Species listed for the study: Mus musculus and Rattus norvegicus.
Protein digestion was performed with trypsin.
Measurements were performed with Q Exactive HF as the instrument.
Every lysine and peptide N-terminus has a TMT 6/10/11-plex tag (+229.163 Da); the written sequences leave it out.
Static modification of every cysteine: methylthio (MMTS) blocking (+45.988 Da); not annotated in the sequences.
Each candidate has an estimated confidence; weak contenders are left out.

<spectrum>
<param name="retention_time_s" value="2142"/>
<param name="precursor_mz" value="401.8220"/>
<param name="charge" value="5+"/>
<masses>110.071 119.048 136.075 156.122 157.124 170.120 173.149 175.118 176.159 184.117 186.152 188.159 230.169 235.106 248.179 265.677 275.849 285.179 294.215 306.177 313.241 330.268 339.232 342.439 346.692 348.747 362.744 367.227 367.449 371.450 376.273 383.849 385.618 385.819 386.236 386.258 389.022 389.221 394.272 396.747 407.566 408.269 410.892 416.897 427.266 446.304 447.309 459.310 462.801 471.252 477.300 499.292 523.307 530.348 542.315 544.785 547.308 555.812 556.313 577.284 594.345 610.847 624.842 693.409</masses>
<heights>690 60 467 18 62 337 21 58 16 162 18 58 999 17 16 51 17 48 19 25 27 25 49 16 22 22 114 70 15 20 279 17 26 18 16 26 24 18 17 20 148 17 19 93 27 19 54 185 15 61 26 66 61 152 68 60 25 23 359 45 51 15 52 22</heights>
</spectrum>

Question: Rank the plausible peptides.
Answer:
- HKESGNHYAM[+15.9949]K (firm)

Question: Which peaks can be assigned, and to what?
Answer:
110.07 → imm(H)
136.08 → imm(Y)
184.12 → b1²⁺
230.17 → intact tag
235.11 → internal YA
285.18 → b3³⁺
339.23 → a1
362.74 → b2²⁺
367.23 → b1
376.27 → y1
389.02 → precursor-CH4SO⁵⁺
389.22 → precursor-CH4SO⁵⁺ iso1
416.90 → b7³⁺
427.27 → b3²⁺
459.31 → y2-CH4SO
471.25 → b8³⁺
499.29 → b5²⁺
523.31 → y2
530.35 → y3-CH4SO
547.31 → b6-H2O²⁺
556.31 → b6²⁺
594.35 → y3
624.84 → b7²⁺
693.41 → y4-CH4SO

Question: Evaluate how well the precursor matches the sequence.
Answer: Expected m/z 401.8237; deviation -4.2 ppm.